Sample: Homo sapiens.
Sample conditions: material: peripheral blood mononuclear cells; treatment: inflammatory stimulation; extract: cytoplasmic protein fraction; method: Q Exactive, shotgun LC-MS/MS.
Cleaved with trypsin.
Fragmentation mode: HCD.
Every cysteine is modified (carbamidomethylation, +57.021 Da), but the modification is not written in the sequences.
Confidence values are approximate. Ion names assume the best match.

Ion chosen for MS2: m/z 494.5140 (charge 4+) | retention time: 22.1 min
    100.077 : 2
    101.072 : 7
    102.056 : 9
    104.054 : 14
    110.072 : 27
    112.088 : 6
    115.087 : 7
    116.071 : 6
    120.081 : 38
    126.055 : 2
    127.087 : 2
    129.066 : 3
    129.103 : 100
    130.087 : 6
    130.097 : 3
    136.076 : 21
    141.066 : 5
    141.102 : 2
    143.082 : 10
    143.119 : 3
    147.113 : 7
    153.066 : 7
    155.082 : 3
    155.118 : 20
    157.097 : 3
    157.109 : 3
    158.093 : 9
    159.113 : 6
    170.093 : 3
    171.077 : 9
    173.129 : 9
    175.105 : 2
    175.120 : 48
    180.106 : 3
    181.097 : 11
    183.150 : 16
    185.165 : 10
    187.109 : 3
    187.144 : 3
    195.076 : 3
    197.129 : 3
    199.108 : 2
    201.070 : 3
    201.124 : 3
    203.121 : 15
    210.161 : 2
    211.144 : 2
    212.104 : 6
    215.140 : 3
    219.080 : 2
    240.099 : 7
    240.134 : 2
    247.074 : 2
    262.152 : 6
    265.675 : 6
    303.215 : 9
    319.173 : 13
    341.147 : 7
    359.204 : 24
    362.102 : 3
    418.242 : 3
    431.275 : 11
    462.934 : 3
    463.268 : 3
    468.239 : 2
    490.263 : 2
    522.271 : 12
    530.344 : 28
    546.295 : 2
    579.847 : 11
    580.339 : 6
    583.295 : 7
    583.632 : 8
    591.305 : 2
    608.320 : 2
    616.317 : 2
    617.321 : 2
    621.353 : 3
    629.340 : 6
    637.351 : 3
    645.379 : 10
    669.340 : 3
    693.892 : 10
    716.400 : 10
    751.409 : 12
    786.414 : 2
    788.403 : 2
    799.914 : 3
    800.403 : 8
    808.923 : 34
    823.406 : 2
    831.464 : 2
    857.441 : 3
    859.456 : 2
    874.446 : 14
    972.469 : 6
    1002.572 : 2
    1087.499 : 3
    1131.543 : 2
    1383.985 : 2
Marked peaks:
175.120 → y1
303.215 → y2
431.275 → y3
530.344 → y4
265.675 → y4++
645.379 → y5
716.400 → y6
1002.572 → y9
579.847 → y10++
637.351 → y11++
693.892 → y12++
462.934 → y12+++
751.409 → y13++
808.923 → y14++
874.446 → y15++
583.295 → y15+++
616.317 → y16+++
359.204 → b3
180.106 → b3++
1131.543 → b10
157.109 → y1-H2O
158.093 → y1-NH3
799.914 → y14-H2O++
800.403 → y14-NH3++
210.161 → b2-H2O
211.144 → b2-NH3
490.263 → parent-NH3++++
362.102 → internal MDD
101.072 → imm(Q)
104.054 → imm(M)
112.088 → imm(R-NH3)
463.268 → y12+++ iso1
583.632 → y15+++ iso1
Peptide: KVMDDLDRASKADVQKR
How sure: 99%
Lower-ranked matches: none close
Modifications: none
Theoretical neutral mass: 1974.0317 Da
Precursor mass error: -2.4 ppm
Intensity explained: 39%
Bond coverage: 15 of 16
Protein: Alanine--tRNA ligase, cytoplasmic (AARS1, P49588)
Protein positions: 824-840
Taxon: Homo sapiens